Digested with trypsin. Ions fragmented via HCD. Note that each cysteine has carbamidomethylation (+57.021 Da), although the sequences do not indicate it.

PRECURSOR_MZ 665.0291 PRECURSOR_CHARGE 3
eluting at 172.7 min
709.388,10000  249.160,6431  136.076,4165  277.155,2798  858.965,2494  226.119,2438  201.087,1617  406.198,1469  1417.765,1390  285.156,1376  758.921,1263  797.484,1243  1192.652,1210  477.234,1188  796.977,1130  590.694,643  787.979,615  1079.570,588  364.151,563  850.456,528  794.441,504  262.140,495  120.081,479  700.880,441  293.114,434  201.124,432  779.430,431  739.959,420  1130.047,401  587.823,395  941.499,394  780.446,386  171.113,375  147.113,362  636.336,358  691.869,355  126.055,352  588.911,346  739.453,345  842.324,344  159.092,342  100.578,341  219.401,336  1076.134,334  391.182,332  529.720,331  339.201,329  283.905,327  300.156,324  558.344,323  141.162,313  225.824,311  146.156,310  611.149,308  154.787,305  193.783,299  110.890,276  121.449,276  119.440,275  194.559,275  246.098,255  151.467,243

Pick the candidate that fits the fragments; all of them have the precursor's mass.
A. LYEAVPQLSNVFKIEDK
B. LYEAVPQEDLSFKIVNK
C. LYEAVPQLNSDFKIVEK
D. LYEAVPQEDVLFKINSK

A
Matched b and y ions: 14 for A, 10 for B, 11 for C and 10 for D.

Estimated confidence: near certain, 99%
Labelled peaks: immonium F at 120.081; immonium Y at 136.076; y1 at 147.113; internal AV at 171.113; internal EA at 201.087; internal LS at 201.124; internal PQ at 226.119; a2 at 249.160; y2 at 262.140; b2 at 277.155; internal YE at 293.114; internal EAV at 300.156; internal PQL at 339.201; internal YEA at 364.151; y3 at 391.182; b3 at 406.198; b4 at 477.234; y10-H2O++ at 587.823; y12-NH3++ at 700.880; y12++ at 709.388; y13++ at 758.921; y6 at 779.430; y14++ at 794.441; y15-NH3++ at 850.456; y15++ at 858.965; y9 at 1079.570; y10 at 1192.652; y12 at 1417.765